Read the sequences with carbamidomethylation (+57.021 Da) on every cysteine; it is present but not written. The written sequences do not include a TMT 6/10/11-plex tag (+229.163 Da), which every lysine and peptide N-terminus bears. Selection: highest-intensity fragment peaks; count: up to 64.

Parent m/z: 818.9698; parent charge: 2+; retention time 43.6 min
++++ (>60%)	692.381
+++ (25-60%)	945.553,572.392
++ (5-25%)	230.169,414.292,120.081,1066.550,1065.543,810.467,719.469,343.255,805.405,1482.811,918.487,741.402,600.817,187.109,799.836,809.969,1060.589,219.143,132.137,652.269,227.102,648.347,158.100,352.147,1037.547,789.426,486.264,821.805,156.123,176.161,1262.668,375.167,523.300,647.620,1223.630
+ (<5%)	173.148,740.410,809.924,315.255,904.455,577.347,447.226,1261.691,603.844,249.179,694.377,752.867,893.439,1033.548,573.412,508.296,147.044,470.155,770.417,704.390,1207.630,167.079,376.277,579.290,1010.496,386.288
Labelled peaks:
376.28: y1
572.39: y3
719.47: y4
945.55: y6
1060.59: y7
1223.63: y8
343.26: b1
414.29: b2
577.35: b3
692.38: b4
789.43: b5
918.49: b6
1065.54: b7
1261.69: b9
315.26: a1
1037.55: a7
809.97: p-H2O++
810.47: p-NH3++
227.10: int(PE)
120.08: F immonium
230.17: whole tag
1066.55: b7 isotope
Peptide candidates: {"IAYDPEFPVK": 0.99}
Modified residues: only the fixed ones | Formula: C73[13C]8H123N13[15N]2O20 | Calculated mass: 1635.9278 Da | Mass error: -1.7 ppm | Measured neutral mass: 1635.925 Da

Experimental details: EVs isolated from culture medium; proteins extracted with an exosome protein kit, reduced with DTT, alkylated with iodoacetamide, trypsin digested, C18 desalted, TMT labelled, HPLC fractionated, LC-MS/MS, MaxQuant. Experimental condition: organism: Haematococcus pluvialis; material: extracellular vesicles from culture medium; treatment: high light (350 µmol/m2/s) and sodium acetate (45 mM) stress; extract: exosome protein extraction kit, tryptic peptides; method: TMT labelling, HPLC fractionation, LC-MS/MS. The protease used was trypsin.